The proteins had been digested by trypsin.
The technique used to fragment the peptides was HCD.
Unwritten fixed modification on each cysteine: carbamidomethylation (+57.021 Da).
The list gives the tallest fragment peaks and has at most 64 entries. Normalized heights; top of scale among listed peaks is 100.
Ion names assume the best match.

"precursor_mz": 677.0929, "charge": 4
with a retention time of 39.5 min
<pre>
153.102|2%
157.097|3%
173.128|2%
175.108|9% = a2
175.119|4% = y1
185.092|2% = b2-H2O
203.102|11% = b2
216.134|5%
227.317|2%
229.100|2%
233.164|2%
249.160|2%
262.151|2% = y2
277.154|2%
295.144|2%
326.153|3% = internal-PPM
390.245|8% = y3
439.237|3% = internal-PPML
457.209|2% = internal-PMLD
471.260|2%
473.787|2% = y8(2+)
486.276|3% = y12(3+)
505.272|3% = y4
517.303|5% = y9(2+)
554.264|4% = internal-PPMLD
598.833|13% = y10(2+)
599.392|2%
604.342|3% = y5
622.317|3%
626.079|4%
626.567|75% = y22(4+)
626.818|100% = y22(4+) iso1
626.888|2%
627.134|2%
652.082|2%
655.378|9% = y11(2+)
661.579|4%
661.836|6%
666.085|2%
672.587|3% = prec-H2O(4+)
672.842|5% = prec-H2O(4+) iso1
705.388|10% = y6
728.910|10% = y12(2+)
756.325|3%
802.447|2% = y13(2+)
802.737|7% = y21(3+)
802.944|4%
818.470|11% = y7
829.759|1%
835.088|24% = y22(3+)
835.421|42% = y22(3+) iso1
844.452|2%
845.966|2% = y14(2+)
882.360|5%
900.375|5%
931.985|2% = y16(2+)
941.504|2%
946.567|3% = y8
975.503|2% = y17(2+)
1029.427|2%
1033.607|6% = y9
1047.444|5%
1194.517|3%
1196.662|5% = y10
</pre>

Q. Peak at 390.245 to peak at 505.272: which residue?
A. A gap of 115.027 fits aspartate (D), residue mass 115.027.

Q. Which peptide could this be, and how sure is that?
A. TTPPMLDSDGSFFLYSKLTVDKSR [firm, 99%]